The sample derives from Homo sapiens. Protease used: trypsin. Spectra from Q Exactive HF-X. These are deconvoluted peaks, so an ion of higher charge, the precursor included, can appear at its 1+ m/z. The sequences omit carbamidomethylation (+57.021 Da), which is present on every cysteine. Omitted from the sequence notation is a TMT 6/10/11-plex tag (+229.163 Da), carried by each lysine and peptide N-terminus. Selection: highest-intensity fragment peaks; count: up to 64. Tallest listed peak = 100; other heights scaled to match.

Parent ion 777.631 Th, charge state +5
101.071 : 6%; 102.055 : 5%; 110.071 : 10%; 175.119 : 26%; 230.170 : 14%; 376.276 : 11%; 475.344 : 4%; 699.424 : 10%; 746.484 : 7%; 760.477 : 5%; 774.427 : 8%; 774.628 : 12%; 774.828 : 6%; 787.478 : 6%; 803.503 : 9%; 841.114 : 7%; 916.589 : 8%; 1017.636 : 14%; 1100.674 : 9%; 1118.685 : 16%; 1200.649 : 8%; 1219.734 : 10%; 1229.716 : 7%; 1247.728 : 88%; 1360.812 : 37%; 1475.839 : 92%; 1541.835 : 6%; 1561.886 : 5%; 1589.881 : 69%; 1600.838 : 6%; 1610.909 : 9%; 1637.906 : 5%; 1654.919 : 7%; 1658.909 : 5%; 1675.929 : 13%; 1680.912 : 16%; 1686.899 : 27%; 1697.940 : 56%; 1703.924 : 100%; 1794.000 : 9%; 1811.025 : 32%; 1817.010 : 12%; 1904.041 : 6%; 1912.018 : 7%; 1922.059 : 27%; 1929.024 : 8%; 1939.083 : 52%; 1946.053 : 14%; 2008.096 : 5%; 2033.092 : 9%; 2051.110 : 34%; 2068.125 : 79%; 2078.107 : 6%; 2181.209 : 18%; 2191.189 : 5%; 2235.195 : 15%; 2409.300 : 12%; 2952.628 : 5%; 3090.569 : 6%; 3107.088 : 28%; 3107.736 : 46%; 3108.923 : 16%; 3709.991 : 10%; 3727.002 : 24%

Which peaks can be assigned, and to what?
101.071 imm. Q, 102.055 imm. E, 175.119 y_1, 230.170 cleaved tag, 787.478 y_6, 803.503 b_3, 916.589 b_4, 1017.636 b_5, 1100.674 b_6-H2O, 1118.685 b_6, 1219.734 a_7, 1229.716 b_7-H2O, 1247.728 b_7, 1360.812 b_8, 1475.839 b_9, 1561.886 a_10, 1589.881 b_10, 1610.909 y_11, 1675.929 a_11, 1680.912 y_12-NH3, 1686.899 b_11-NH3, 1697.940 y_12, 1703.924 b_11, 1794.000 y_13-NH3, 1811.025 y_13, 1817.010 b_12, 1922.059 y_14-NH3, 1929.024 b_13-NH3, 1939.083 y_14, 1946.053 b_13, 2051.110 y_15-NH3, 2068.125 y_15, 2181.209 y_16, 2409.300 y_18, 3709.991 b_26

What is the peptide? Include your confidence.
SKELTTEIDNNIEQISSYKSEITELRR
Confidence: firm, 99%